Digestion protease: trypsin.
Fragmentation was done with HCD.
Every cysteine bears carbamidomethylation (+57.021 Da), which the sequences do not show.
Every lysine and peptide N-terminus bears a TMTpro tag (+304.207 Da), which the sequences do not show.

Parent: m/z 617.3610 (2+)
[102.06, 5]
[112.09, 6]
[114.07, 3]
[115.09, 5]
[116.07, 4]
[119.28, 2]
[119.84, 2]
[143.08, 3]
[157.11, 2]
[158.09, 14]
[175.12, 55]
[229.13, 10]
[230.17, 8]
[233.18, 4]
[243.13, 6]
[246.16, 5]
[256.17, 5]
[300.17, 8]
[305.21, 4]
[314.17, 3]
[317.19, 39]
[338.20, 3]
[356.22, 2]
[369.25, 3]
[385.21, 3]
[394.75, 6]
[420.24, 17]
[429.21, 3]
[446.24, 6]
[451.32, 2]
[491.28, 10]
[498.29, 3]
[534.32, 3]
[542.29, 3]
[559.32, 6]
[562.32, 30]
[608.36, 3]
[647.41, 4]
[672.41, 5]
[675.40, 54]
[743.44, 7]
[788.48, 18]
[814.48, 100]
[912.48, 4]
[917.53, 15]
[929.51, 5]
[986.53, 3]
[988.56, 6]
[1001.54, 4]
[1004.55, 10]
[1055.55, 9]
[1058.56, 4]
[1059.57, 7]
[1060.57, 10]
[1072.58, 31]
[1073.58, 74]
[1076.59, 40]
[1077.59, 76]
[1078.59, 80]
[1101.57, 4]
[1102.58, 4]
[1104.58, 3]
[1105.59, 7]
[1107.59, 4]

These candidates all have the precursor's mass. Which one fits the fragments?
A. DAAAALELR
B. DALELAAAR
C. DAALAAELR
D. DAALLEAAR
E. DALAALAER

Answer: D (DAALLEAAR). The b and y ion matches total 7 for A, 9 for B, 9 for C, 15 for D and 7 for E.

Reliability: 0.99
Peak labels:
* 102.06 = immonium E
* 112.09 = immonium R-17
* 115.09 = int. AA-28
* 143.08 = int. AA
* 157.11 = y1-18
* 158.09 = y1-17
* 175.12 = y1
* 229.13 = y2-17
* 243.13 = int. LE
* 246.16 = y2
* 256.17 = int. AAL
* 300.17 = y3-17
* 305.21 = whole tag
* 314.17 = int. LEA
* 317.19 = y3
* 356.22 = int. LLE
* 369.25 = int. AALL
* 385.21 = int. LEAA
* 420.24 = b1
* 429.21 = y4-17
* 446.24 = y4
* 491.28 = b2
* 534.32 = a3
* 542.29 = y5-17
* 559.32 = y5
* 562.32 = b3
* 608.36 = p-18^2
* 647.41 = a4
* 672.41 = y6
* 675.40 = b4
* 743.44 = y7
* 788.48 = b5
* 814.48 = y8
* 917.53 = b6
* 988.56 = b7